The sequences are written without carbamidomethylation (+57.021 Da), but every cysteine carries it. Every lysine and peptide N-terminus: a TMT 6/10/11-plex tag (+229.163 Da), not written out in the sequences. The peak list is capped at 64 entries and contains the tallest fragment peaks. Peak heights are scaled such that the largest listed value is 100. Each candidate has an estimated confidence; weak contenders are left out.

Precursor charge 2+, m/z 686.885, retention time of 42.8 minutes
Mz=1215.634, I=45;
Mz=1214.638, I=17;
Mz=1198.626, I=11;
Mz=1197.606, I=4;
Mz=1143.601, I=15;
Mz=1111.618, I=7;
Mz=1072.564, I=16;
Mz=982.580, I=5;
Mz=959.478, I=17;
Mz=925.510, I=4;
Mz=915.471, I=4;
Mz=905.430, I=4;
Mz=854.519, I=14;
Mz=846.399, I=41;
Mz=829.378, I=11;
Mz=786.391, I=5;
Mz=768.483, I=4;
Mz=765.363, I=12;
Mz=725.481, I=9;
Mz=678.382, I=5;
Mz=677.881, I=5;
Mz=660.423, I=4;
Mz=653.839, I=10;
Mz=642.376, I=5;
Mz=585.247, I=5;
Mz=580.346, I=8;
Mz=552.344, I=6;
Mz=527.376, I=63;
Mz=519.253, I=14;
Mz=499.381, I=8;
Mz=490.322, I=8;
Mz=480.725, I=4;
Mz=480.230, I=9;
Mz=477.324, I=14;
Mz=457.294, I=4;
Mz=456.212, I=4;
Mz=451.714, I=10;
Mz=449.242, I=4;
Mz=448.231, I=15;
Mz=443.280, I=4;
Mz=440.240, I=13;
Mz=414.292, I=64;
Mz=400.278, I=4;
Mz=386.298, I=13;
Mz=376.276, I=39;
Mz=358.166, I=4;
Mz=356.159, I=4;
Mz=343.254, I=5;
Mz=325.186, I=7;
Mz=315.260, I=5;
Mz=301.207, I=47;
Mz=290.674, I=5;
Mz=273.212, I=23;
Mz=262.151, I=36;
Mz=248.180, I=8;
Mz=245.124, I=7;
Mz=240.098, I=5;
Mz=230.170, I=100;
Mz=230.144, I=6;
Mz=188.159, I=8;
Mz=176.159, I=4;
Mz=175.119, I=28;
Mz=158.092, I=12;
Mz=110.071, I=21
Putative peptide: ALLPTEQESR (high, 99%)
Molecular formula: C56[13C]4H102N15[15N]O20
Calculated mass: 1371.7561 Da
Explained intensity: 58%
From protein: PHD finger protein 24 (Phf24, Q80TL4)
Neutral mass: 1371.755 Da
Fragment matches:
158.092 → y1-NH3
175.119 → y1
230.170 → whole tag
245.124 → y2-NH3
262.151 → y2
273.212 → a1
301.207 → b1
386.298 → a2
414.292 → b2
456.212 → internal PTEQ
499.381 → a3
519.253 → y4
527.376 → b3
677.881 → p-H2O 2+
678.382 → p-H2O 2+ 13C
725.481 → b5
846.399 → y7
854.519 → b6
959.478 → y8
982.580 → b7
1072.564 → y9
1111.618 → b8

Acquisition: The study covers Homo sapiens and Mus musculus. Conditions of this sample: method: TMT isobaric labelling, high pH reversed-phase fractionation, nanoLC-MS/MS DDA; fraction: fraction 10. Digestion protease: trypsin. Fragmentation | HCD.